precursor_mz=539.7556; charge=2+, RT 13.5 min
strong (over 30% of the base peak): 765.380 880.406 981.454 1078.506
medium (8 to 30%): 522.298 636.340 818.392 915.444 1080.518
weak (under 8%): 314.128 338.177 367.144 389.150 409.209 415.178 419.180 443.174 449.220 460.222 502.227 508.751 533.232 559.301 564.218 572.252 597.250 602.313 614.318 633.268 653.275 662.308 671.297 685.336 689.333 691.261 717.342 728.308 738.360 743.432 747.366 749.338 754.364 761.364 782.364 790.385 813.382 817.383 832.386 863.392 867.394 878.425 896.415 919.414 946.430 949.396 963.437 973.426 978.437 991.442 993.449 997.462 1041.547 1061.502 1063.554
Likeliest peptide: PTDENLARY
Conf.: almost certain
Other candidates: none
Mods: none | Molecular formula: C46H71N13O17 | Monoisotopic mass: 1077.5091 Da | Intensity explained: 66% | Bonds covered: 7 of 8 | Organism: Homo sapiens | Observed mass: 1077.497 Da | Stretches of unproven order: L6-A7
Peak annotations:
338.177  y2
522.298  y4
636.340  y5
765.380  y6
880.406  y7
981.454  y8
314.128  b3
443.174  b4
449.220  b8^2
747.366  y6-H2O
963.437  y8-H2O
653.275  b6-NH3
415.178  a4
1078.506  parent

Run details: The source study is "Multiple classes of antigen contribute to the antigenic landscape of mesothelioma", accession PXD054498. Sampled organism(s): Homo sapiens. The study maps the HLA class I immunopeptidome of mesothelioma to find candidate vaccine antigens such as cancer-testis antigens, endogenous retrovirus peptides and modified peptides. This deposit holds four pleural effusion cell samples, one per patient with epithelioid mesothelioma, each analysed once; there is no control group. Recorded for this sample: material: pleural effusion cells; clinical group: epithelioid malignant pleural mesothelioma; extract: HLA class I peptides (W6/32 immunoprecipitation). Measurement was carried out with no protease digestion. Tandem mass spectra were obtained on Bruker Daltonics timsTOF series.